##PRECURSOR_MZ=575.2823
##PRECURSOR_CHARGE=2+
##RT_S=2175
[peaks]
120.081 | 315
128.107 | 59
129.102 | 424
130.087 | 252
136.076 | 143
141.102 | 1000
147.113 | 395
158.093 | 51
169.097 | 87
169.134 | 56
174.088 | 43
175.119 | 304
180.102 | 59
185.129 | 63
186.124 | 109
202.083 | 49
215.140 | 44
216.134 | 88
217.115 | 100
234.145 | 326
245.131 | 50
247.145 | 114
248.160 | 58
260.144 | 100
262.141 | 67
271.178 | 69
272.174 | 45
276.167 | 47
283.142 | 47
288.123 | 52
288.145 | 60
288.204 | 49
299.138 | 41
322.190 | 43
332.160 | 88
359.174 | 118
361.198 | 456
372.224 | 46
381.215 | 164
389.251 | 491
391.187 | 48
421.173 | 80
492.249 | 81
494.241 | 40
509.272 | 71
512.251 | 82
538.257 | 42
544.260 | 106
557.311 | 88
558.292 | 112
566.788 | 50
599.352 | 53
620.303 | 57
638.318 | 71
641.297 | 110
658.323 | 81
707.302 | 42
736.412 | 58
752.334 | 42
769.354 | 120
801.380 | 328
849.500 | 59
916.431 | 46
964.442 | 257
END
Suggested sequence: K(cam)YYEQFSK, 0.50 / (cam)-KYYEQFSK, 0.35
Fragment assignments (top candidate): imm(F) = 120.08 | y1-H2O = 129.10 | y1-NH3 = 130.09 | imm(Y) = 136.08 | y1 = 147.11 | y2-H2O = 216.13 | y2-NH3 = 217.12 | y2 = 234.15 | b2-NH3 = 332.16 | y3 = 381.22 | YEQ internal = 421.17 | y4-NH3 = 492.25 | b3-H2O = 494.24 | y4 = 509.27 | b3 = 512.25 | y5-H2O = 620.30 | y5 = 638.32 | b4 = 641.30 | b5-NH3 = 752.33 | b5 = 769.35 | y6 = 801.38 | b6 = 916.43 | y7 = 964.44

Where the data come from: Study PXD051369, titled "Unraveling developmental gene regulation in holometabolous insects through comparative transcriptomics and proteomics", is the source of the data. The material is from Bombyx mori. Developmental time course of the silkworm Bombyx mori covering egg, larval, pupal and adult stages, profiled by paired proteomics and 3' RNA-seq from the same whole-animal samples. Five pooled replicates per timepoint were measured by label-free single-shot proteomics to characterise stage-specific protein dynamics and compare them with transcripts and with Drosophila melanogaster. Sample details: material: whole animal; time: egg, freshly laid (white); stage: egg. enzyme=trypsin. Spectra from Orbitrap Exploris 480, fragmentation method HCD.